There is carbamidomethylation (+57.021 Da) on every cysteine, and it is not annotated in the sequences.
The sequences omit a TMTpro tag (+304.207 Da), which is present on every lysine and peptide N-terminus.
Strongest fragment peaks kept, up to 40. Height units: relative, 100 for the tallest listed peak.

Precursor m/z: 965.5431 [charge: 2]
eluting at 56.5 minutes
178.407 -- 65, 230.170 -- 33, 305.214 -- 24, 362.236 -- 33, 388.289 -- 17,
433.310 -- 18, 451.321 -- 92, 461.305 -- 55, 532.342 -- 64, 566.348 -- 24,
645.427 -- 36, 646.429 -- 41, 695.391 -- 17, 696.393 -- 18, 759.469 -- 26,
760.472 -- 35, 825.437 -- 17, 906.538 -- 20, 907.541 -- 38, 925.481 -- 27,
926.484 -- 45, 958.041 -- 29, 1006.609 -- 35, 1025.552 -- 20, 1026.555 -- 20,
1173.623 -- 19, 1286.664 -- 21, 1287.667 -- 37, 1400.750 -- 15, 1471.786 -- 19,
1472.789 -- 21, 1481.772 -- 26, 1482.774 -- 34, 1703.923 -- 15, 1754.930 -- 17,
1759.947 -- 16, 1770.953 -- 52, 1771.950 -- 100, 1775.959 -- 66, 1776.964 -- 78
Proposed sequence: GVAINFVTEEDK (99%)
Modified residues: only the fixed ones
Chemical formula: C74[13C]14H142N16[15N]4O27
Calculated mass: 1929.0704 Da
Matched intensity: 31%
Source protein: Eukaryotic initiation factor 4A-II (EIF4A2, Q14240)
Residues: 371-382
Observed mass: 1929.072 Da
Fragment annotation:
  451.32 y1
  566.35 y2
  695.39 y3
  925.48 y5
  362.24 b1
  461.31 b2
  532.34 b3
  645.43 b4
  759.47 b5
  906.54 b6
  433.31 a2
  305.21 intact tag

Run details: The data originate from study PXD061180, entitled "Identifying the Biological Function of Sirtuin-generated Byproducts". Organism(s): Homo sapiens. Conditions of this sample: strain: HCT116; material: cell lysate; extract: soluble fraction after 48-58 °C heat gradient; multiplexed treatments: water control, O-acetyl-ADP-ribose, ADP-ribose, nicotinamide, NAD, AMP (1 mM each). Enzyme used for proteolysis: trypsin. How were the spectra acquired? On Orbitrap Fusion Lumos, using HCD.